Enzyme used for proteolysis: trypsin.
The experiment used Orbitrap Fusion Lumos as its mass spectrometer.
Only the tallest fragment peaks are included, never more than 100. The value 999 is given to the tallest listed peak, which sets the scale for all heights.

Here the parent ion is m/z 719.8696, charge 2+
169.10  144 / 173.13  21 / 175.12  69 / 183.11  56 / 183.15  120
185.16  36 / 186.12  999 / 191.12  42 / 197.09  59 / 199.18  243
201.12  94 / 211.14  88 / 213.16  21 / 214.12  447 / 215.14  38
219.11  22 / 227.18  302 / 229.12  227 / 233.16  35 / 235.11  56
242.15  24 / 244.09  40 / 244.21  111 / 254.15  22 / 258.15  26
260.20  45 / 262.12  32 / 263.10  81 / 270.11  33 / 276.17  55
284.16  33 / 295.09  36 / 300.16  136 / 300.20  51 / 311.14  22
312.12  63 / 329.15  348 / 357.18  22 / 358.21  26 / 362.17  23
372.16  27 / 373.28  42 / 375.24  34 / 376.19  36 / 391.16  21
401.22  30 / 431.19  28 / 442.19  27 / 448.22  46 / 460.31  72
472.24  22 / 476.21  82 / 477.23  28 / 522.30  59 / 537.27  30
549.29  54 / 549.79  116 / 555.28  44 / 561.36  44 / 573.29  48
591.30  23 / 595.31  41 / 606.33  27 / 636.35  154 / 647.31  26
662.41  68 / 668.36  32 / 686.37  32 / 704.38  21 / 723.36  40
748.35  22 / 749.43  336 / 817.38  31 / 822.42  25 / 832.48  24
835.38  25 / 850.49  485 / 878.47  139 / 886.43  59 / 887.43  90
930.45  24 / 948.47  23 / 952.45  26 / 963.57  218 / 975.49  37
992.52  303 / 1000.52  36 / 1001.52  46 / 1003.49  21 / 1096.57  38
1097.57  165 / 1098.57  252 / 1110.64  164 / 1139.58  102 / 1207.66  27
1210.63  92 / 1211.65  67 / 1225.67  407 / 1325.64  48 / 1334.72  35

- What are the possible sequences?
  LDAFNELNFVTR, probability 0.99

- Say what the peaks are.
  175.12: y1
201.12: a2
229.12: b2
276.17: y2
300.16: b3
357.18: int NEL
358.21: y3-NH3
375.24: y3
391.16: int FNE
522.30: y4
636.35: y5
749.43: y6
878.47: y7
975.49: y8-NH3
992.52: y8
1139.58: y9
1210.63: y10
1325.64: y11
Probable co-eluting peptide: NVDFITSTTSLLK, charge 2, m/z 719.89; its peaks: b2 214.12, y2 260.20, b3 329.15, y3 373.28, y4 460.31, b4 476.21, y5 561.36, y6 662.41, y8 850.49, y9 963.57, y10 1110.64, y11 1225.67